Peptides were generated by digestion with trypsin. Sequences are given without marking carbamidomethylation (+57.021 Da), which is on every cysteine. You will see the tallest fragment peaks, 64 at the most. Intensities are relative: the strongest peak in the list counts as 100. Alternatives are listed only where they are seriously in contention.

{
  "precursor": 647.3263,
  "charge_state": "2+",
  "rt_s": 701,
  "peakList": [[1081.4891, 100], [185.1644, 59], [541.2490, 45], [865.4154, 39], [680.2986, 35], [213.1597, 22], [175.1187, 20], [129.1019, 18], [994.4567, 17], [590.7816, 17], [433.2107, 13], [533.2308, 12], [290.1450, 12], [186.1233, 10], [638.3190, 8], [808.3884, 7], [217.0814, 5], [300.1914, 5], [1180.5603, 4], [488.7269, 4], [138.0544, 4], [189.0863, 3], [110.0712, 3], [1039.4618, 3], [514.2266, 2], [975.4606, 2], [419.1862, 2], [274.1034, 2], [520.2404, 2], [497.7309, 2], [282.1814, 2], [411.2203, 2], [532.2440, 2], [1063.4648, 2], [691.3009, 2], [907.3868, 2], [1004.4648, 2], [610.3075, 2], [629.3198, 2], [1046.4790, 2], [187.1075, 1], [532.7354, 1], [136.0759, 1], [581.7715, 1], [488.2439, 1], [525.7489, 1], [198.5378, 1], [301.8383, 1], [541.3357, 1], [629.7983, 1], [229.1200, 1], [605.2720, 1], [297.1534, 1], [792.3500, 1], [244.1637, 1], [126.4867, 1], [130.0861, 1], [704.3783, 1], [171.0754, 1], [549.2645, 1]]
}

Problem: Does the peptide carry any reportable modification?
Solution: No, nothing to report.

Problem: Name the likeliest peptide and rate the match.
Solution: LVSEGKFNEDR
Certainty: 99%
Close rivals: -

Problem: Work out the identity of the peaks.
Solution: y9 1081.49, a2 185.16, y9++ 541.25, y7 865.42, y5 680.30, b2 213.16, y1 175.12, y8 994.46, y10++ 590.78, y7++ 433.21, y4 533.23, y2 290.15, internal GK 186.12, precursor-H2O++ 638.32, y6 808.39, internal SE 217.08, b3 300.19, y10 1180.56, y8-H2O++ 488.73, internal SE-CO 189.09, y3 419.19, internal SEG 274.10, y8++ 497.73, b3-H2O 282.18, b4-H2O 411.22, y9-H2O++ 532.24, internal VS 187.11, y9-NH3++ 532.74, y10-H2O++ 581.77